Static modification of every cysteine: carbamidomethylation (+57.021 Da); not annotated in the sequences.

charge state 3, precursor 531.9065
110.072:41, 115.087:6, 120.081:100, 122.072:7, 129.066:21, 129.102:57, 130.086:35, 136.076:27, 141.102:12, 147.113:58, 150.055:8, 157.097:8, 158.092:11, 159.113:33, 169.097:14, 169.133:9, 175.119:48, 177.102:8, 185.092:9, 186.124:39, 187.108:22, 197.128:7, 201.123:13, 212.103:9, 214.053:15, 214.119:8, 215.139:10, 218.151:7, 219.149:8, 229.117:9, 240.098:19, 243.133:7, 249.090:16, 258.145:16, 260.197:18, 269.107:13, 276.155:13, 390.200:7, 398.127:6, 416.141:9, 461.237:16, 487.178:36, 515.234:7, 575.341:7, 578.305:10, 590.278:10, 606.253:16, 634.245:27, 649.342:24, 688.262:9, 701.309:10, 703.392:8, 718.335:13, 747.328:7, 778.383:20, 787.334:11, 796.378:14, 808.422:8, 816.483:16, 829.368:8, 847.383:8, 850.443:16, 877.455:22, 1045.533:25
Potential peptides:
#1 HMM(ox)AFIEQEANEK [0.98]
Modified residues: oxidation on M3; Calculated monoisotopic mass: 1592.6963 Da; Precursor error: +0.9 ppm; Share of listed intensity explained: 45%; Bond coverage: 11 of 12; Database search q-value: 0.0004; Stretches of unproven order: H1-M2
Identified fragments:
H immonium: 110.07
F immonium: 120.08
y1-H2O: 129.10
y1-NH3: 130.09
y1: 147.11
y2-H2O: 258.15
b2: 269.11
y2: 276.16
y3: 390.20
b3-H2O: 398.13
b3: 416.14
y4: 461.24
b4: 487.18
y5: 590.28
a5: 606.25
b5: 634.25
y6-NH3: 701.31
y6: 718.34
b6: 747.33
y7-H2O: 829.37
y7: 847.38

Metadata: The study's record names Spodoptera frugiperda and Trichoplusia ni. Proteogenomic resource study building genome assemblies and gene predictions for the insect cell lines Sf21 (Spodoptera frugiperda) and High Five (Trichoplusia ni). Deep proteomes of each cell line were acquired to validate predicted genes; there is no experimental treatment. Conditions of this sample: strain: Sf21; material: cells; extract: tryptic peptides, high pH reversed-phase prefractionated; method: MaxQuant Andromeda peak list, HCD FTMS. Proteolysis was carried out with trypsin. These are deconvoluted peaks, so an ion of higher charge, the precursor included, can appear at its 1+ m/z.